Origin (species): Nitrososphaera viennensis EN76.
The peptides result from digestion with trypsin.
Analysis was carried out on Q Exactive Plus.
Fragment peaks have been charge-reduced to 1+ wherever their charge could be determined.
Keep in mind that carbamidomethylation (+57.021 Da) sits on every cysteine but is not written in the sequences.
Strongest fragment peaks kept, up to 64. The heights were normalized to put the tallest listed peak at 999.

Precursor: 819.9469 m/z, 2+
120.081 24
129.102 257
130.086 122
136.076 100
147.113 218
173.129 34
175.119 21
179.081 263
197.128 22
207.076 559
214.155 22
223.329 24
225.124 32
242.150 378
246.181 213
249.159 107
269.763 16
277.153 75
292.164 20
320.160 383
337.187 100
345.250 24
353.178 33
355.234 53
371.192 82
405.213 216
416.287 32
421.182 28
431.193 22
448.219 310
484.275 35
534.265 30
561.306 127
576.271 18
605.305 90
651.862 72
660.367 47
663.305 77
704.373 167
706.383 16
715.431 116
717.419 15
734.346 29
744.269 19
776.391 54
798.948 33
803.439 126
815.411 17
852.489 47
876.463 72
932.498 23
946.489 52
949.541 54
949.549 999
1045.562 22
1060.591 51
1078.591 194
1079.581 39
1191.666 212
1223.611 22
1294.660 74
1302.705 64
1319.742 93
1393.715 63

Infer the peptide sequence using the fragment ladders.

Charge 2+ and m/z 819.9469 put the neutral mass of the precursor at 1637.879 Da.

Reading from the C-terminal end, the y series starts at water plus a proton (19.018):
y1 147.113: +128.095 = K
y2 246.181: +99.068 = V
y3 345.250: +99.069 = V
y4 416.287: +71.037 = A
y ion 715.431: +299.144 = a gap consistent with L/I + W
y ion 852.489: +137.058 = H
y ion 949.549: +97.060 = P
y ion 1078.591: +129.042 = E
y ion 1191.666: +113.075 = L/I
y ion 1319.742: +128.076 = Q
What is left from the last y ion to MH+: 319.14 = a gap consistent with R + Y

b ladder (N-terminus first), start = proton (1.007):
b1 207.076: +206.069 = Y with the terminal +43.01
b2 320.160: +113.084 = L/I
b3 448.219: +128.059 = Q
b4 561.306: +113.087 = L/I
b ion 1223.611: +662.305 = a gap of unknown composition
b ion 1393.715: +170.104 = a gap consistent with A + V, or G + L/I
Gap from the last b ion to MH+ - H2O: 227.16 = a gap consistent with K + V

Sequence with mass gaps: (carb)-YLQLEPH<gap 299.144>AVVK. L is written for L/I.

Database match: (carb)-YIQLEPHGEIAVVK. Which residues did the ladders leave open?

GEI accounts for the 299.144 gap (calc. 299.148).
Peptide mass: 1637.878 Da (calculated).

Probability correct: 0.85
Peak identities:
y1-H2O	129.10
y1-NH3	130.09
immonium Y	136.08
y1	147.11
a1	179.08
b1	207.08
internal IQ-CO	214.16
internal IQ	242.15
y2	246.18
a2	292.16
b2	320.16
y3	345.25
internal IQL	355.23
internal QLE	371.19
y4	416.29
internal EPHG	421.18
b3-NH3	431.19
b3	448.22
internal IQLE	484.28
internal PHGEI	534.27
b4	561.31
internal PHGEIA	605.31
y12-NH3++	651.86
y12++	660.37
y7	715.43
y8	852.49
y9	949.55
y10-H2O	1060.59
y10	1078.59
y11	1191.67
b10	1223.61
y12-NH3	1302.71
y12	1319.74
b12	1393.72